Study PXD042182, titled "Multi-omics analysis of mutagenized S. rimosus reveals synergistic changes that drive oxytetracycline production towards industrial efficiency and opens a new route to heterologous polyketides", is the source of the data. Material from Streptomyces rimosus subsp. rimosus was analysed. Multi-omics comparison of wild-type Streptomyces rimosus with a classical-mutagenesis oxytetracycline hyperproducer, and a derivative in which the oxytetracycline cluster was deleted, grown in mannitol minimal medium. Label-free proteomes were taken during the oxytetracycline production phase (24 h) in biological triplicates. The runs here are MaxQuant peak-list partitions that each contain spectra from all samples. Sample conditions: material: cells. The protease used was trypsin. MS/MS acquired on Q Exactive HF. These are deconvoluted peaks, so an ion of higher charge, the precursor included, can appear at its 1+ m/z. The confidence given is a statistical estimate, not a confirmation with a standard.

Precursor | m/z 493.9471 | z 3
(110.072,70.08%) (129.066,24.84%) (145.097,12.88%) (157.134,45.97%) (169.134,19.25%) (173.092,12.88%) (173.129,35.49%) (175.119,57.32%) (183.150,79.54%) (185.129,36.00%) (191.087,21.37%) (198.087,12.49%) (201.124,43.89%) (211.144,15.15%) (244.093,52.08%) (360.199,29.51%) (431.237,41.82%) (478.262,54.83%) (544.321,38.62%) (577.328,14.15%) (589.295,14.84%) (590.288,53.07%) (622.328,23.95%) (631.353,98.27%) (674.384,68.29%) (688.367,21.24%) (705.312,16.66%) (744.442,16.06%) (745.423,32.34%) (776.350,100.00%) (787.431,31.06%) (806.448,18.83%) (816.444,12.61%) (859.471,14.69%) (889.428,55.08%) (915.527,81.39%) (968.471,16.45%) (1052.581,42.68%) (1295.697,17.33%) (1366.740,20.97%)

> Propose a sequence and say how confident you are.
LAATAHGLAPVTTTR
ID confidence: 99%

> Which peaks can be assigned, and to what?
915.53 [y9], 110.07 [imm H], 674.38 [y6], 175.12 [y1], 478.26 [y4], 157.13 [a2], 1052.58 [y10], 185.13 [b2], 745.42 [y7], 622.33 [b7], 1366.74 [y14], 806.45 [b9], 1295.70 [y13], 577.33 [y5]

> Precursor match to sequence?
-0.7 ppm, based on a calculated m/z of 493.9475.

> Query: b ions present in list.
b2, b7 and b9.

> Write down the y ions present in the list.
y1, y4, y5, y6, y7, y9, y10, y13 and y14.